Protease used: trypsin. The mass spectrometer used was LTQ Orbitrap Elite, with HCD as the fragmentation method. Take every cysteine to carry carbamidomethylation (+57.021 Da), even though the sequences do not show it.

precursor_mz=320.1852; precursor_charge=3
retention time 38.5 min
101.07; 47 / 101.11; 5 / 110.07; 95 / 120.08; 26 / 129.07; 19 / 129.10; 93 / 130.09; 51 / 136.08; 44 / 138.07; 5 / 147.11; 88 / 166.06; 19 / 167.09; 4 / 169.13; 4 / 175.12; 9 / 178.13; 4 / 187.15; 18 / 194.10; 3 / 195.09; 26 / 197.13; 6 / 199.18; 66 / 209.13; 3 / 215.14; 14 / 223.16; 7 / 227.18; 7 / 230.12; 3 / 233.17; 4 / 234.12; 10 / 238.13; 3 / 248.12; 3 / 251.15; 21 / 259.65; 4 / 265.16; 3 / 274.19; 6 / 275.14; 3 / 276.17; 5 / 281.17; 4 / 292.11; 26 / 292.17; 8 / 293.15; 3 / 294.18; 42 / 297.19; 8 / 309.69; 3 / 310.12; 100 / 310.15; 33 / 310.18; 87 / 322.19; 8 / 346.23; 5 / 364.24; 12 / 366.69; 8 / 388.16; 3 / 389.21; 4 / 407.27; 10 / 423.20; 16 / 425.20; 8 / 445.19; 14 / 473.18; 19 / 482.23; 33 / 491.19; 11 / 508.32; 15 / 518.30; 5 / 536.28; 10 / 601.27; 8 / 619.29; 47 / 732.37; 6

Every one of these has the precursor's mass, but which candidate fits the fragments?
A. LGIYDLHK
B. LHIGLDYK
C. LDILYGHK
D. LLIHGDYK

Option D. The matched b and y ions number 1 for A, 5 for B, 1 for C and 9 for D.

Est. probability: 99%
Annotation:
- imm(K), 101.11
- imm(H), 110.07
- y1-H2O, 129.10
- y1-NH3, 130.09
- imm(Y), 136.08
- y1, 147.11
- int. HG-CO, 167.09
- int. HG, 195.09
- a2, 199.18
- int. IH-CO, 223.16
- b2, 227.18
- int. IH, 251.15
- y2-H2O, 292.17
- y2-NH3, 293.15
- int. HGD, 310.12
- y5++, 310.15
- y2, 310.18
- int. LIH, 364.24
- y6++, 366.69
- int. IHGD, 423.20
- y3, 425.20
- int. HGDY, 473.18
- y4, 482.23
- y5-H2O, 601.27
- y5, 619.29
- y6, 732.37